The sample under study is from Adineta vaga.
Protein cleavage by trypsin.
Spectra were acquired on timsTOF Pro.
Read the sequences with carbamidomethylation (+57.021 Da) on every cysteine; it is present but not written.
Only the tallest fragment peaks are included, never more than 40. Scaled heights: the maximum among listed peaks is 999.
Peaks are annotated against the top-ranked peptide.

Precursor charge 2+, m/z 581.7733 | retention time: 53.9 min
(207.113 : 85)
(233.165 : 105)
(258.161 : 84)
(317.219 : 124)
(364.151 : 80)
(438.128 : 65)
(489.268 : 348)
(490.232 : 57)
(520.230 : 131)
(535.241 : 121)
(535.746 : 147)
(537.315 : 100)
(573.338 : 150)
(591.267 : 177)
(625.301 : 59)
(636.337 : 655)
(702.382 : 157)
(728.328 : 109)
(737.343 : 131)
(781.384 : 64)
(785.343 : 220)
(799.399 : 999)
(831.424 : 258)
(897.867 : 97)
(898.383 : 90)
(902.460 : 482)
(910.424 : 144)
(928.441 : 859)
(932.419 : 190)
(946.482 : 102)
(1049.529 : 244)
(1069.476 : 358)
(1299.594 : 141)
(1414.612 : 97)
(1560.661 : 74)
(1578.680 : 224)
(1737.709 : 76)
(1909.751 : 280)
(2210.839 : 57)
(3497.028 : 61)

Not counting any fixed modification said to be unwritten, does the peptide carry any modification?
Nope.

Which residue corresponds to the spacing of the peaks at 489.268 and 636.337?
The residue matching the gap of 147.069 is phenylalanine (F), residue mass 147.068.

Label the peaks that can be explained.
317.219 y3
489.268 y5
636.337 y6
799.399 y7
928.441 y8
364.151 b3
781.384 y7-H2O
910.424 y8-H2O
207.113 a2

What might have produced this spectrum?
SFEYFGDGLK
Probability: 99%

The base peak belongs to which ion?
m/z 799.399 is identified as y7, representing the last 7 residues (YFGDGLK), charge 1+.